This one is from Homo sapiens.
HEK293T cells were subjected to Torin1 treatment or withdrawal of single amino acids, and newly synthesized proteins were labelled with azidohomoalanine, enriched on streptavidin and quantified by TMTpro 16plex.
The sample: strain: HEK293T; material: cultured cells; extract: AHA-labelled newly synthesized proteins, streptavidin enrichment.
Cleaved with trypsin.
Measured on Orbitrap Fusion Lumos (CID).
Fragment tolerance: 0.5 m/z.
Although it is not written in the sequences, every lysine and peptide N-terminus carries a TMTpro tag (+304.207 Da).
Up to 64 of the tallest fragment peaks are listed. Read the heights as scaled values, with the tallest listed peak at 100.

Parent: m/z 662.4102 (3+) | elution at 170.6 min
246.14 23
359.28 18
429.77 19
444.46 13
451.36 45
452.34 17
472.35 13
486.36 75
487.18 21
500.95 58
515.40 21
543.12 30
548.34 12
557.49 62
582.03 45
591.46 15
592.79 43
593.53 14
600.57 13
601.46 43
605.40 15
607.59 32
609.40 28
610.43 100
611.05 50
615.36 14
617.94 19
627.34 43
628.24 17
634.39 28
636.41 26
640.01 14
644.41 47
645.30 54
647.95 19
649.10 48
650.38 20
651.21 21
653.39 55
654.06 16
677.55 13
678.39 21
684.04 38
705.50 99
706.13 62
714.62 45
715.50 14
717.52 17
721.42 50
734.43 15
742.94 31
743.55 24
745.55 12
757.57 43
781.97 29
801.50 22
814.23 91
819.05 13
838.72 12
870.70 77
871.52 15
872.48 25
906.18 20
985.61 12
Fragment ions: 814.23 -> b12²⁺, 870.70 -> b13²⁺, 557.49 -> b7²⁺, 714.62 -> y6, 592.79 -> b8²⁺, 757.57 -> b11²⁺, 627.34 -> b9-H2O²⁺, 601.46 -> y5, 684.04 -> b10-H2O²⁺, 634.39 -> a3, 636.41 -> b9²⁺, 872.48 -> y8, 246.14 -> y2, 801.50 -> y7, 515.40 -> b2, 906.18 -> b14²⁺, 359.28 -> y3, 715.50 -> y6+i, 472.35 -> y4, 985.61 -> y9
Best match: PLFPQILASIELLAR (confidence 0.99)
Mods: only the fixed ones | Calculated mass: 1984.2046 Da | Mass error: +2.1 ppm | Backbone bonds with an ion: 10 of 14 | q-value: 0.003 | From protein: Serine/threonine-protein kinase B-raf (BRAF, P15056) | Protein's organism: Homo sapiens | Observed mass: 1984.209 Da | Stretches of unproven order: P1-L2, F3-I6